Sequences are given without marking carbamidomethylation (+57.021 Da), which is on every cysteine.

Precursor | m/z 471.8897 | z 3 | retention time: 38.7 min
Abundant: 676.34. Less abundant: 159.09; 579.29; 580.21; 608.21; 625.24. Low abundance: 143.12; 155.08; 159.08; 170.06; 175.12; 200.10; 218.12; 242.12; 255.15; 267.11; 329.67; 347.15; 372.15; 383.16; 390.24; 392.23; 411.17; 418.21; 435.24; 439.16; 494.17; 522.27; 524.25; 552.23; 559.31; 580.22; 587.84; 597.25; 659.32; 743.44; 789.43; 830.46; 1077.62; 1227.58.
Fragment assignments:
  175.12 y1
  435.24 y3
  218.12 y3^2
  522.27 y4
  579.29 y5
  676.34 y6
  789.43 y7
  1227.58 y11
  625.24 b5
  418.21 y3-17
  659.32 y6-17
  329.67 y6-18^2
  597.25 a5
  155.08 PG internal
  242.12 PGS internal
  267.11 EH internal
  439.16 GDEH internal
  159.09 imm. W
Call: WGDEHIPGSPYR (firm, 99%)
Formula: C64H88N18O19; Precursor error: -0.0 ppm; Cleavages seen: 7 of 11; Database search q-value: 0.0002; Taxon: Homo sapiens; Observed mass: 1412.647 Da; Residues the ladder does not order: G2-H5, P10-Y11

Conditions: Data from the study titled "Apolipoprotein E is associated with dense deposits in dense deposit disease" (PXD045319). Origin (species): Homo sapiens. Sample details: material: laser-microdissected glomeruli (FFPE kidney biopsy); clinical group: C3 glomerulonephritis. Cleavage enzyme: trypsin.